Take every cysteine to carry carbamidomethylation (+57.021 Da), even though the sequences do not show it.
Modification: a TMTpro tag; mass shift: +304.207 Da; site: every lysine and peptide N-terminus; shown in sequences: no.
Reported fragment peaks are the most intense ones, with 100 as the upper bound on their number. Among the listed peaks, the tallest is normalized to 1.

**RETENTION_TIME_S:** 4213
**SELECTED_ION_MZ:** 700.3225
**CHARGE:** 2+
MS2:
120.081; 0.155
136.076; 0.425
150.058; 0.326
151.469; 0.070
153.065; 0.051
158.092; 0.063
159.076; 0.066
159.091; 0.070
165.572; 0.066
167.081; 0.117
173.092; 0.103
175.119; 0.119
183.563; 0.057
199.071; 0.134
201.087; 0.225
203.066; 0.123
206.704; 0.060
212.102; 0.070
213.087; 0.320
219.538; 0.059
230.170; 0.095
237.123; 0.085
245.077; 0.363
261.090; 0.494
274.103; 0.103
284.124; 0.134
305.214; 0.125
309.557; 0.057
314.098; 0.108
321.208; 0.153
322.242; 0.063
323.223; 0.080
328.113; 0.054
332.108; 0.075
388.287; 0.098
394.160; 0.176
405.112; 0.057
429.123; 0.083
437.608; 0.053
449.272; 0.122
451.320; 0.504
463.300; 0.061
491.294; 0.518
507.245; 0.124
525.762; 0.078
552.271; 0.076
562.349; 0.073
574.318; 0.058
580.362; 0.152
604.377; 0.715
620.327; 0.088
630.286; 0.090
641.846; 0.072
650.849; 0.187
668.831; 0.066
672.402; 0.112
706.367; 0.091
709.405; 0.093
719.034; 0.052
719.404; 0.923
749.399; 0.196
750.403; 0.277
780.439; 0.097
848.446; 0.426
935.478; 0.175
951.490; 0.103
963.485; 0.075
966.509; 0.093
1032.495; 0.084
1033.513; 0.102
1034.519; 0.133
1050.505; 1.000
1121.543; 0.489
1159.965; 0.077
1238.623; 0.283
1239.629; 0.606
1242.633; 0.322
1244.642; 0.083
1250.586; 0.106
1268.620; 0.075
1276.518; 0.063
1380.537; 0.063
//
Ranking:
- WLDESDAEM (0.99)
Modified residues: only the fixed ones
Bonds covered: 8 of 8
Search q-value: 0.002
Source protein: Very-long-chain (3R)-3-hydroxyacyl-CoA dehydratase 3 (Hacd3, Q8K2C9)
Order not shown by the fragments: none
Fragment ions: y1 +M at 150.058 | b1 +W at 491.294 | b2 +L at 604.377 | b3 +D at 719.404 | b4 +E at 848.446 | b5 +S at 935.478 | b6 +D at 1050.505 | b7 +A at 1121.543 | b8 +E at 1250.586 | y2-18 at 261.090 | b6-18 at 1032.495 | a1 at 463.300 | SDA internal at 274.103 | DES-18 internal at 314.098 | DES internal at 332.108 | immonium W at 159.091 | whole tag at 305.214

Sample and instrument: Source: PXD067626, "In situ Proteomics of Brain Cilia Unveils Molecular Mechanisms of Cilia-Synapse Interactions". Derived from Mus musculus. Experimental condition: extract: streptavidin-enriched biotinylated proteins; fraction: fraction 1. Protease used: trypsin. Spectra were acquired by HCD fragmentation.